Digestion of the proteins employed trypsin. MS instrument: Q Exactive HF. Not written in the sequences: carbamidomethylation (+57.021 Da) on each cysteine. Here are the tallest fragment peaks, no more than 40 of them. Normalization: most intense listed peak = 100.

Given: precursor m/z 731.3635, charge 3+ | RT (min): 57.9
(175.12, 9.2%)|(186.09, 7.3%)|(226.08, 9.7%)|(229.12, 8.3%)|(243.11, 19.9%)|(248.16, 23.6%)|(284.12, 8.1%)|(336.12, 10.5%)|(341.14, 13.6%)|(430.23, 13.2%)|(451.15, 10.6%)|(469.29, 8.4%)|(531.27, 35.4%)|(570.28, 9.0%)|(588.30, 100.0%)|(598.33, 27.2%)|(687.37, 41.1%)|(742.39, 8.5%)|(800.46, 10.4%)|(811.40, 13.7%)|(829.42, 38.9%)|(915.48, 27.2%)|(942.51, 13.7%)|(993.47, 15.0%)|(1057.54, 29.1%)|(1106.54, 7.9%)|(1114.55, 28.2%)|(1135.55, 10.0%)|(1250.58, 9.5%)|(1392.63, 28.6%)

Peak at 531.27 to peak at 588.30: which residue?
With a residue mass of 57.02, glycine (G) matches the gap of 57.03.

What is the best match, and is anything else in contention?
RQALESGSIDGYDLVGPADTK
Reliability: 99%
Close rivals: none

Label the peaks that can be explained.
229.12 -> internal-ID; 248.16 -> y2; 284.12 -> internal-PAD; 336.12 -> internal-DGY; 341.14 -> internal-GPAD; 451.15 -> internal-DGYD; 469.29 -> b4; 531.27 -> y5; 570.28 -> y6-H2O; 588.30 -> y6; 598.33 -> b5; 687.37 -> y7; 742.39 -> b7; 800.46 -> y8; 811.40 -> b8-H2O; 829.42 -> b8; 915.48 -> y9; 942.51 -> b9; 1057.54 -> b10; 1114.55 -> b11; 1135.55 -> y11; 1250.58 -> y12; 1392.63 -> b13

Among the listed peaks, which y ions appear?
y2, y5, y6, y7, y8, y9, y11 and y12.

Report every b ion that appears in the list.
b4, b5, b7, b8, b9, b10, b11 and b13.

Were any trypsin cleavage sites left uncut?
1; cleavage was missed after R1.